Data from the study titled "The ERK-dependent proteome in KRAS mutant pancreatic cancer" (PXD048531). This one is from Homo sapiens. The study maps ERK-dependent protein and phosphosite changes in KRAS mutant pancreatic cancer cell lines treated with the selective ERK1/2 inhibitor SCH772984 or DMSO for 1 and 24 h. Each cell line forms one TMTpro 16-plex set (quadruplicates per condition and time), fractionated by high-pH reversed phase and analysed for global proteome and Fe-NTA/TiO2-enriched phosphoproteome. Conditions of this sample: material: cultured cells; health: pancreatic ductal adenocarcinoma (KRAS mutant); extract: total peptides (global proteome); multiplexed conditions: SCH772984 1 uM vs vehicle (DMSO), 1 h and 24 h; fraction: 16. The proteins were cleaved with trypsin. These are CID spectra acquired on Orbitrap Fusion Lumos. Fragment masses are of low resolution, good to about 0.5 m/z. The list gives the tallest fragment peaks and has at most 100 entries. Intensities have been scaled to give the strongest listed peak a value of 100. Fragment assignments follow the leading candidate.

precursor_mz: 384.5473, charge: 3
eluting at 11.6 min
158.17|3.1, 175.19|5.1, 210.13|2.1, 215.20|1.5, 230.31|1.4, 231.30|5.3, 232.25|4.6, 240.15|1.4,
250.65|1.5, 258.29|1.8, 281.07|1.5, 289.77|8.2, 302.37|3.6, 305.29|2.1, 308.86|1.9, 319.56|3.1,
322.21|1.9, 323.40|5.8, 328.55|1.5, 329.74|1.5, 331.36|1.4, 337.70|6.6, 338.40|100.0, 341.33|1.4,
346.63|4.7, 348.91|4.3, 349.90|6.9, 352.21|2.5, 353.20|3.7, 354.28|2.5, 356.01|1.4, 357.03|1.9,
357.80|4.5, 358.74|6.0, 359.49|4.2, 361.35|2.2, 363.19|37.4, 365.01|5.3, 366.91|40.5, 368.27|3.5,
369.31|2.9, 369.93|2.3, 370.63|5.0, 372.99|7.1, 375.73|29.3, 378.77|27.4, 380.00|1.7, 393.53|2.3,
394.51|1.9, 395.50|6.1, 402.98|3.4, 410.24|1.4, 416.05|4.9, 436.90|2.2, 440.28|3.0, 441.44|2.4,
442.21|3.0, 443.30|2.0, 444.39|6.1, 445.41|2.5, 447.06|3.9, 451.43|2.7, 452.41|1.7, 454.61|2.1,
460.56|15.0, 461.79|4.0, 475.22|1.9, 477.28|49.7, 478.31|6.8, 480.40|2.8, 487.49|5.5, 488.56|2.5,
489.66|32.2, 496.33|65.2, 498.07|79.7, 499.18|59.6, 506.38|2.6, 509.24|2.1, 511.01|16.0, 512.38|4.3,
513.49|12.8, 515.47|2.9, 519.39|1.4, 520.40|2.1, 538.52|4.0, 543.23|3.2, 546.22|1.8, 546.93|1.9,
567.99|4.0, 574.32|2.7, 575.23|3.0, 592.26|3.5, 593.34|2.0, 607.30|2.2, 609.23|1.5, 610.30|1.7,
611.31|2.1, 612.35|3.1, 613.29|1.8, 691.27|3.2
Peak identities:
b3(2+): 338.40
y4: 477.28
y3: 363.19
b6(2+): 489.66
precursor-18(3+): 378.77
b5(2+): 460.56
y4+i: 478.31
y1: 175.19
y5: 592.26
y6: 691.27
Peptide call: [TMTpro]-RVDNMGR
Chance of being right: 98%
Next best: none in contention
Mods: a TMTpro tag on the N-terminus; Precursor error: -0.1 ppm; Intensity explained: 33%; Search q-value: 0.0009; Neutral mass: 1150.620 Da